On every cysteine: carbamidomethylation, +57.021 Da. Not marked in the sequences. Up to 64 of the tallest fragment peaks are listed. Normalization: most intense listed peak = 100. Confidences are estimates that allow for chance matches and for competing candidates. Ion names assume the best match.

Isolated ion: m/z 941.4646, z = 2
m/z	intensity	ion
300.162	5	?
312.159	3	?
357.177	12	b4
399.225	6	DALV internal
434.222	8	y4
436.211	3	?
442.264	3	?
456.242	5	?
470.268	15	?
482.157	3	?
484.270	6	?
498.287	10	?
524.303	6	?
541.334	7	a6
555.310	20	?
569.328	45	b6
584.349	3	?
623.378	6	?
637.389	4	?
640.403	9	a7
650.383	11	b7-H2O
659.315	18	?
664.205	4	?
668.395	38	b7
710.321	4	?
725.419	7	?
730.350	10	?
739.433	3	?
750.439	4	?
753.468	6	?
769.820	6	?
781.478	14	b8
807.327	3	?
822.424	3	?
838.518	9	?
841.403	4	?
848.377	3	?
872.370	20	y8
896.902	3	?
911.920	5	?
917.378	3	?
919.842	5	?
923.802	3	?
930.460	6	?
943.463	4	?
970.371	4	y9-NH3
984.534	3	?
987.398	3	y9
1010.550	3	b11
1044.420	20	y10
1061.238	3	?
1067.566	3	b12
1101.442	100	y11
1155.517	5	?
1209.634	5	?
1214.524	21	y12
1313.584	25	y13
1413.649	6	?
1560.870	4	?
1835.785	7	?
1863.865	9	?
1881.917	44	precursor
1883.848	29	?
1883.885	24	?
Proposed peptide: GIDALVVIGGDGSYMGAMR
Posterior probability: 99%
Chemical formula: C80H132N22O26S2
Mass error: +1.2 ppm
Cleavages seen: 9 of 18
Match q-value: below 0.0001
Species: Escherichia coli
Precursor neutral mass: 1880.915 Da
Order not shown by the fragments: G1-A4, L5-V6, S13-M15, G16-R19

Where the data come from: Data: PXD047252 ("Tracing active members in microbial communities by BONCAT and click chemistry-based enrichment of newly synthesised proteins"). Species in the dataset: Saccharomyces cerevisiae and Escherichia coli str. K-12 substr. W3110. Experimental condition: extract: newly synthesised protein eluate (amino acid-blocked streptavidin beads). Peptides were produced with trypsin as the protease. The spectra were recorded on Bruker Daltonics timsTOF series.